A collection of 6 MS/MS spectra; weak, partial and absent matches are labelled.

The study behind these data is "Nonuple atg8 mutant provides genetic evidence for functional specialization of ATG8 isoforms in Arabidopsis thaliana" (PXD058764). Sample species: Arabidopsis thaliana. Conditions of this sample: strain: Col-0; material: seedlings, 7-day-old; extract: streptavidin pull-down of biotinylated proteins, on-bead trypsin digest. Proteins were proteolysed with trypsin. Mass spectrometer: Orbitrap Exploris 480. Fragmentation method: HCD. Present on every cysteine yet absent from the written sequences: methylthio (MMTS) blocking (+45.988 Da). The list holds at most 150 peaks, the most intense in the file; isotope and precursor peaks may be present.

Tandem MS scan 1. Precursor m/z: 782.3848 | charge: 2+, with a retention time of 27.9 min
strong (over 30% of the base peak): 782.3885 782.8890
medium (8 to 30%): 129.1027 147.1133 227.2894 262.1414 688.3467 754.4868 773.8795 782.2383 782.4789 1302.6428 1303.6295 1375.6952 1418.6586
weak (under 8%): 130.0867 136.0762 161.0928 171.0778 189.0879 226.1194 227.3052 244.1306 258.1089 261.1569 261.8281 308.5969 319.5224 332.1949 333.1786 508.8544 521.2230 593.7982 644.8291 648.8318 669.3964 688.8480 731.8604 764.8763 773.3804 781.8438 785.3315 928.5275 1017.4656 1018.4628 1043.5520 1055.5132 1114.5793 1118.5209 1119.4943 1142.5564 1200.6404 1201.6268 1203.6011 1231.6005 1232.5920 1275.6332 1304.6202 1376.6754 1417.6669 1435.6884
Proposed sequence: TSSSSADRPQTLAN(deam)K
Estimated probability: 90%
Modified residues: deamidation on N14
Formula: C62H106N20O27
Calculated monoisotopic mass: 1562.7536 Da
Precursor error: +0.9 ppm
Bonds covered: 12 of 14
Interpreted peaks:
y1 147.1133
y2 262.1414
y3 333.1786
y8 928.5275
y9 1043.5520
y10 1114.5793
y11 1201.6268
y12^2+ 644.8291
y13 1375.6952
y13^2+ 688.3467
y14^2+ 731.8604
b2 189.0879
b6 521.2230
b10 1017.4656
b11 1118.5209
b12 1231.6005
b13 1302.6428
b14 1417.6669
y1-H2O 129.1027
y1-NH3 130.0867
y2-H2O 244.1306
b2-H2O 171.0778
b3-H2O 258.1089
a2 161.0928
a12 1203.6011
parent-H2O^2+ 773.3804
parent-NH3^2+ 773.8795
parent^2+ 782.3885
int PQ 226.1194
y13^2+ iso1 688.8480
parent^2+ iso1 782.8890
b10 iso1 1018.4628
b14 iso1 1418.6586

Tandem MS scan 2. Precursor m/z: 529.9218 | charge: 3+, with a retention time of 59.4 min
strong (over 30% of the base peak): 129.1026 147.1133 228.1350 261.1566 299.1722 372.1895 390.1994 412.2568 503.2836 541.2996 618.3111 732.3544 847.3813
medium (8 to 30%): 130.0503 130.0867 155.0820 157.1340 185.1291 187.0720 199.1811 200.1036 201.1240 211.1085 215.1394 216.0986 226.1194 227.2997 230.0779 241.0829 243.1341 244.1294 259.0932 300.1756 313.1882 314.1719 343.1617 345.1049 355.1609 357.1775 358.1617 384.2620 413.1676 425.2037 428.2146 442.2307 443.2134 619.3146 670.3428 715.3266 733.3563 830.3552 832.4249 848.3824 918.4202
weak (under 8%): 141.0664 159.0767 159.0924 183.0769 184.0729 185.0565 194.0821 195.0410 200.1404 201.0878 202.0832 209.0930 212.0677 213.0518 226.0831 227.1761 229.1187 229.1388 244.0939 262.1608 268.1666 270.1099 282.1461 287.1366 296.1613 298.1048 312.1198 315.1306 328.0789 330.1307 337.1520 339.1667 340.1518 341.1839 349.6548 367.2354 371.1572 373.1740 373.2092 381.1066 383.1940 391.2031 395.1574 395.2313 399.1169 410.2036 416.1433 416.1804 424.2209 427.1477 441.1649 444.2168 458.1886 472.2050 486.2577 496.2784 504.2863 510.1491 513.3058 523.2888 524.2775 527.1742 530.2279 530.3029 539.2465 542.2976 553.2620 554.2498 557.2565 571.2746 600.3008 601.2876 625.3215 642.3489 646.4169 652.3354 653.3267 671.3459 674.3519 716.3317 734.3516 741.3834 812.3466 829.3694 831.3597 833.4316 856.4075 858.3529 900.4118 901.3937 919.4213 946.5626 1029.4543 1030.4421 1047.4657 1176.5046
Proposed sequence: VQALEEAN(deam)NDLENK
Estimated probability: 90%
Alternative assignments: VQALEEANN(deam)DLENK (10%)
Modified residues: deamidation on N8
Formula: C65H106N18O28
Calculated monoisotopic mass: 1586.7424 Da
Precursor error: +0.7 ppm
Bonds covered: 12 of 13
Protein match: Keratin, type I cytoskeletal 9 (KRT9, P35527)
Interpreted peaks (first sequence):
y1 147.1133
y2 261.1566
y3 390.1994
y4 503.2836
y5 618.3111
y6 732.3544
y7 847.3813
y8 918.4202
y9 1047.4657
y10 1176.5046
b2 228.1350
b3 299.1722
b4 412.2568
b5 541.2996
b6 670.3428
b7 741.3834
b8 856.4075
y1-H2O 129.1026
y1-NH3 130.0867
y2-NH3 244.1294
y3-H2O 372.1895
y3-NH3 373.1740
y4-NH3 486.2577
y5-H2O 600.3008
y5-NH3 601.2876
y6-NH3 715.3266
y7-H2O 829.3694
y7-NH3 830.3552
y8-H2O 900.4118
y8-NH3 901.3937
y9-H2O 1029.4543
y9-NH3 1030.4421
b2-NH3 211.1085
b3-NH3 282.1461
b4-NH3 395.2313
b5-H2O 523.2888
b5-NH3 524.2775
b6-H2O 652.3354
a2 200.1404
a4 384.2620
a5 513.3058
a6 642.3489
int AL-CO 157.1340
int AN(deam)-CO 159.0767
int EA-H2O 183.0769
int AL 185.1291
int AN(deam) 187.0720
int QA 200.1036
int EA 201.0878
int DL-CO 201.1240
int N(deam)N-CO 202.0832
int LE-CO 215.1394
int EN-CO 216.0986
int EN-H2O 226.0831
int DL 229.1187
int N(deam)N 230.0779
int EE-H2O 241.0829
int LE 243.1341
int EN 244.0939
int EE 259.0932
int ALE-H2O 296.1613
int EEA-H2O 312.1198
int QAL 313.1882
int ALE 314.1719
int EEA 330.1307
int LEN-H2O 339.1667
int DLE-H2O 340.1518
int NDL 343.1617
int N(deam)ND 345.1049
int LEN 357.1775
int DLE 358.1617
int AN(deam)ND 416.1433
int QALE 442.2307
int ALEE 443.2134
int N(deam)NDL 458.1886
int NDLE 472.2050
b2 iso1 229.1388
y2 iso1 262.1608
b3 iso1 300.1756
y3 iso1 391.2031
int ALEE iso1 444.2168
y4 iso1 504.2863
b5 iso1 542.2976
y5 iso1 619.3146
b6 iso1 671.3459
y6-NH3 iso1 716.3317
y6 iso1 733.3563
y7-NH3 iso1 831.3597
y7 iso1 848.3824
y8 iso1 919.4213

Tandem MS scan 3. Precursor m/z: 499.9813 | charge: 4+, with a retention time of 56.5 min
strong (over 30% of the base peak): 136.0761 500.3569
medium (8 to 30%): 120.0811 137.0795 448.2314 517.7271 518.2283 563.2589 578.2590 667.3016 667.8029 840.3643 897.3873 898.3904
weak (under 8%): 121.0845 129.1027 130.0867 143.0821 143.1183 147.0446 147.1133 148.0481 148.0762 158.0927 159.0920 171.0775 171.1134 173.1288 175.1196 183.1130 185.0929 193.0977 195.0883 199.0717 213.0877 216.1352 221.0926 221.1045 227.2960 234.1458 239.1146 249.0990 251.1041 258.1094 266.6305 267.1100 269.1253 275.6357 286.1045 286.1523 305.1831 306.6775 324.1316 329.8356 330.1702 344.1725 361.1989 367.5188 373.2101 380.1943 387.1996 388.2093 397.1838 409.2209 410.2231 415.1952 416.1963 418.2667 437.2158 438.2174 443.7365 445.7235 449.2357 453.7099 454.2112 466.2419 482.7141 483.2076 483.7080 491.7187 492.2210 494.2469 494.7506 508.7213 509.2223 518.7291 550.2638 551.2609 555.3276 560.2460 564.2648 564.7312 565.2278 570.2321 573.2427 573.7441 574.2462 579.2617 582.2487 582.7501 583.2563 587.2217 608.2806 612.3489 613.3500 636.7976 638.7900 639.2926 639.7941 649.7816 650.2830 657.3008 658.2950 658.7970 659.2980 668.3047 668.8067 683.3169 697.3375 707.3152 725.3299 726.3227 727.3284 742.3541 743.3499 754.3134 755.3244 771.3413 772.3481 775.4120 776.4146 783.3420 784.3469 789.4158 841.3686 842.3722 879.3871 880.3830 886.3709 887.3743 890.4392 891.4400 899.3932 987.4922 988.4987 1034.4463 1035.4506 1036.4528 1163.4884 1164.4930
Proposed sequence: EREYFDT(-h2o)SPDYGHLASK
Estimated probability: 50%
Alternative assignments: EREYFDTS(-h2o)PDYGHLASK (35%); something unlisted (15%)
Interpreted peaks (first sequence):
y1 147.1133
y2 234.1458
y3 305.1831
y4 418.2667
y5 555.3276
y6 612.3489
y6^2+ 306.6775
y7 775.4120
y7^2+ 388.2093
y8 890.4392
y8^2+ 445.7235
y9 987.4922
y9^2+ 494.2469
y9^3+ 329.8356
y12^2+ 636.7976
b2 286.1523
b3 415.1952
b4 578.2590
b5 725.3299
y1-H2O 129.1027
y1-NH3 130.0867
y2-H2O 216.1352
b2-NH3 269.1253
b3-H2O 397.1838
b4-H2O 560.2460
b5-H2O 707.3152
a3 387.1996
a4 550.2638
a5 697.3375
int T(-h2o)S-CO 143.0821
int T(-h2o)S 171.0775
int SP 185.0929
int YG-CO 193.0977
int GH 195.0883
int DT(-h2o) 199.0717
int PD 213.0877
int YG 221.0926
int DT(-h2o)S 286.1045
int HLAS 409.2209
int PDYGH 570.2321
int PDYGHL 683.3169
Imm-F 120.0811
Imm-Y 136.0761
Imm-F iso1 121.0845
Imm-Y iso1 137.0795
y9^3+ iso1 330.1702
int HLAS iso1 410.2231
b3 iso1 416.1963
y9^2+ iso1 494.7506
b4 iso1 579.2617
y6 iso1 613.3500
y7 iso1 776.4146
y8 iso1 891.4400
y9 iso1 988.4987

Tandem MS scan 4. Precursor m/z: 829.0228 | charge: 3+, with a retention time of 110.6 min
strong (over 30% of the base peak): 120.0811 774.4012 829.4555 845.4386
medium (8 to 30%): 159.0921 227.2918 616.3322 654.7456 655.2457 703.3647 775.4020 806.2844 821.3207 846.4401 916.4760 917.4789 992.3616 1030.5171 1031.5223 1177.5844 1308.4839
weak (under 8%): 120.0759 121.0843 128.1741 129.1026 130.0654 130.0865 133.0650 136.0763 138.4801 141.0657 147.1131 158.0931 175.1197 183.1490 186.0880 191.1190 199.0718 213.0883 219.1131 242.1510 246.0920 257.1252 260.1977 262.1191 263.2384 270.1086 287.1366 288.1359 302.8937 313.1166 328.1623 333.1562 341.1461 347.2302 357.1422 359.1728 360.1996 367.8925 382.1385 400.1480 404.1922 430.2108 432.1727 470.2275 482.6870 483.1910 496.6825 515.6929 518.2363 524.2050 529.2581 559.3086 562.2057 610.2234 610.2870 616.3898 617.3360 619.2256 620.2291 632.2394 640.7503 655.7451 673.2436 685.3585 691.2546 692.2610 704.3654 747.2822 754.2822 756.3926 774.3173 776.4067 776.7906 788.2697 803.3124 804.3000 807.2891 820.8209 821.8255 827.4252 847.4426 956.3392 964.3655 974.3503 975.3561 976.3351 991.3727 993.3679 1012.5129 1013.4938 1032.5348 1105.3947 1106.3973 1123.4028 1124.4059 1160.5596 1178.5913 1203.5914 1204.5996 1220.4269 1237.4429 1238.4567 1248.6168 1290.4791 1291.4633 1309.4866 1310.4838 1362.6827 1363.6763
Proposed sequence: TN(deam)GGSSGEDWMNAFNAAASGPDSLK
Estimated probability: 95%
Modified residues: deamidation on N2
Formula: C103H153N29O41S
Calculated monoisotopic mass: 2484.0499 Da
Precursor error: -1.4 ppm
Bonds covered: 16 of 24
Interpreted peaks:
y1 147.1131
y2 260.1977
y3 347.2302
y5 559.3086
y6 616.3322
y7 703.3647
y8 774.4012
y9 845.4386
y10 916.4760
y11 1030.5171
y12 1177.5844
y13 1248.6168
b8 691.2546
b9 806.2844
b10 992.3616
b11 1123.4028
b12 1237.4429
b13 1308.4839
y1-H2O 129.1026
y1-NH3 130.0865
y7-H2O 685.3585
y8-H2O 756.3926
y11-H2O 1012.5129
y11-NH3 1013.4938
y12-NH3 1160.5596
b2-H2O 199.0718
b4-H2O 313.1166
b5-H2O 400.1480
b8-H2O 673.2436
b9-H2O 788.2697
b10-H2O 974.3503
b11-H2O 1105.3947
b12-NH3 1220.4269
b13-H2O 1290.4791
b13-NH3 1291.4633
a10 964.3655
int NA-CO 158.0931
int NA 186.0880
int AF-CO 191.1190
int PD 213.0883
int AF 219.1131
int MN 246.0920
int NAA 257.1252
int FN 262.1191
int GPD 270.1086
int AASG 287.1366
int NAAA 328.1623
int NAF 333.1562
int SGPD 357.1422
int AFNA 404.1922
int WMN 432.1727
Imm-F 120.0811
Imm-W 159.0921
Imm-F iso1 121.0843
y6 iso1 617.3360
b8 iso1 692.2610
y7 iso1 704.3654
y8 iso1 775.4020
y8 iso2 776.4067
b9 iso1 807.2891
y9 iso1 846.4401
y9 iso2 847.4426
y10 iso1 917.4789
b10-H2O iso1 975.3561
b10 iso1 993.3679
y11 iso1 1031.5223
y11 iso2 1032.5348
b11-H2O iso1 1106.3973
b11 iso1 1124.4059
y12 iso1 1178.5913
b12 iso1 1238.4567
b13 iso1 1309.4866
b13 iso2 1310.4838

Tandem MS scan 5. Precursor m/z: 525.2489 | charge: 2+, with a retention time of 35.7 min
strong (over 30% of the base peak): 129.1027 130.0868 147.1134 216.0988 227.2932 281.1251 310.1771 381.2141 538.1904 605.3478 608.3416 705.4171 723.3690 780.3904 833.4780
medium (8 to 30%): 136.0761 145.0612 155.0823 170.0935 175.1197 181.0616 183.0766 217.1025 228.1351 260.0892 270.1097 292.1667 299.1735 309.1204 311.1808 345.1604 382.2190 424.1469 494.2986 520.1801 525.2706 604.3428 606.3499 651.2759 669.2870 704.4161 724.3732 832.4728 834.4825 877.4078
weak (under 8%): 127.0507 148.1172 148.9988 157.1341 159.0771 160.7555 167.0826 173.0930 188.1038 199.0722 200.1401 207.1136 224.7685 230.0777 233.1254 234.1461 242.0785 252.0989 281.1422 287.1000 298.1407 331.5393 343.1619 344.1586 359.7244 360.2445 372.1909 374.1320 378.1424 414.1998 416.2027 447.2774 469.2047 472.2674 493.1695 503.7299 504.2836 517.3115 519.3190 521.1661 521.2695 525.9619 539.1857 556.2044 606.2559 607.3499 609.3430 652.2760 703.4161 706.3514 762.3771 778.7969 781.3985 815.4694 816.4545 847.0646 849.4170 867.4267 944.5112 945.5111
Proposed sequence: (pyro)-EASGDNLAYK
Estimated probability: 75%
Alternative assignments: something unlisted (25%)
Interpreted peaks:
y1 147.1134
y2 310.1771
y3 381.2141
y4 494.2986
y5 608.3416
y6 723.3690
y7 780.3904
y8 867.4267
b2 183.0766
b3 270.1097
b6 556.2044
b7 669.2870
y1-H2O 129.1027
y1-NH3 130.0868
y2-H2O 292.1667
y7-H2O 762.3771
y8-H2O 849.4170
b3-H2O 252.0989
b4-H2O 309.1204
b5-H2O 424.1469
b6-H2O 538.1904
b7-H2O 651.2759
a2 155.0823
int SG-H2O 127.0507
int SG 145.0612
int AS 159.0771
int NL-CO 200.1401
int ASG 216.0988
int NL 228.1351
int DN 230.0777
int SGD-H2O 242.0785
int SGD 260.0892
int GDN 287.1000
int NLA 299.1735
int DNL 343.1619
int SGDN 374.1320
int DNLA 414.1998
Imm-Y 136.0761
y1 iso1 148.1172
int ASG iso1 217.1025
y2 iso1 311.1808
y3 iso1 382.2190
y5 iso1 609.3430
b7-H2O iso1 652.2760
y6 iso1 724.3732
y7 iso1 781.3985

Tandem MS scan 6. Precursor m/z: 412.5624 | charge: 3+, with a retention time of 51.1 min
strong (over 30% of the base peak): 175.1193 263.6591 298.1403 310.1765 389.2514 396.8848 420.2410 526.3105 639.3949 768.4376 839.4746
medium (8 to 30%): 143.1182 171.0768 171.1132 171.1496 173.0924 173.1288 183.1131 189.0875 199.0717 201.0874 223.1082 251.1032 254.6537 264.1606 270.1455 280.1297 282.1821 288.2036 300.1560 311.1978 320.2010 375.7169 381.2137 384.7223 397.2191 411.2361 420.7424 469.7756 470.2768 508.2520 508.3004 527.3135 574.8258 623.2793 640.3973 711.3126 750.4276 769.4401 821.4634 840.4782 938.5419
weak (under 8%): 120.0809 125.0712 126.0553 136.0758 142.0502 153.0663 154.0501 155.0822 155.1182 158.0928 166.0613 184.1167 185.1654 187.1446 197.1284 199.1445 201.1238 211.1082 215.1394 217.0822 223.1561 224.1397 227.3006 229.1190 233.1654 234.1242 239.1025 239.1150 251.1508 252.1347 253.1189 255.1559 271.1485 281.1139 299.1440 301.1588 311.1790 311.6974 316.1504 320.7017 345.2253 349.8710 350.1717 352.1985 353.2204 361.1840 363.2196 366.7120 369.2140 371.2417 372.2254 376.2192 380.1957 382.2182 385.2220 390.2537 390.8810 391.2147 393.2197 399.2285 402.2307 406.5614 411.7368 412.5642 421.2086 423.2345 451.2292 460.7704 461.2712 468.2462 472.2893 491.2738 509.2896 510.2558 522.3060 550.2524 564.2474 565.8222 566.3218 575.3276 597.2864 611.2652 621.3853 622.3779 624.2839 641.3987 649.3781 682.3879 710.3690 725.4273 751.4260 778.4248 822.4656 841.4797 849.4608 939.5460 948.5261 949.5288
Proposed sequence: SE(-h2o)VVAEIHTLR
Estimated probability: 70%
Alternative assignments: S(-h2o)EVVAEIHTLR (10%); something unlisted (20%)
Interpreted peaks (first sequence):
y1 175.1193
y2 288.2036
y3 389.2514
y4 526.3105
y4^2+ 263.6591
y5 639.3949
y5^2+ 320.2010
y6 768.4376
y6^2+ 384.7223
y7 839.4746
y7^2+ 420.2410
y8 938.5419
y8^2+ 469.7756
y10^2+ 574.8258
b2 199.0717
b3 298.1403
b5 468.2462
b6 597.2864
b7 710.3690
y1-NH3 158.0928
y3-H2O 371.2417
y3-NH3 372.2254
y4-H2O 508.3004
y4-H2O^2+ 254.6537
y5-H2O 621.3853
y5-H2O^2+ 311.1978
y6-H2O 750.4276
y6-H2O^2+ 375.7169
y7-H2O 821.4634
y8-H2O^2+ 460.7704
y10-H2O^2+ 565.8222
b3-H2O 280.1297
a2 171.0768
a3 270.1455
parent-H2O^3+ 406.5614
parent^3+ 412.5642
int VA-CO 143.1182
int VA 171.1132
int VV-CO 171.1496
int AE-CO 173.0924
int E(-h2o)V-CO 183.1131
int TL-CO 187.1446
int TL-H2O 197.1284
int VV 199.1445
int AE 201.0874
int E(-h2o)V 211.1082
int TL 215.1394
int IH-CO 223.1561
int HT 239.1150
int IH 251.1508
int VAE 300.1560
int E(-h2o)VV 310.1765
int IHT 352.1985
int EIH 380.1957
int E(-h2o)VVA 381.2137
int AEIH 451.2292
int E(-h2o)V-CO iso1 184.1167
y4-H2O^2+ iso1 255.1559
y4^2+ iso1 264.1606
a3 iso1 271.1485
b3 iso1 299.1440
int VAE iso1 301.1588
int E(-h2o)VV iso1 311.1790
y5-H2O^2+ iso1 311.6974
y5^2+ iso1 320.7017
y6-H2O^2+ iso1 376.2192
int E(-h2o)VVA iso1 382.2182
y6^2+ iso1 385.2220
y3 iso1 390.2537
y7^2+ iso1 420.7424
y8-H2O^2+ iso1 461.2712
y8^2+ iso1 470.2768
y4 iso1 527.3135
y10^2+ iso1 575.3276
y5 iso1 640.3973
y5 iso2 641.3987
y6-H2O iso1 751.4260
y6 iso1 769.4401
y7-H2O iso1 822.4656
y7 iso1 840.4782
y7 iso2 841.4797
y8 iso1 939.5460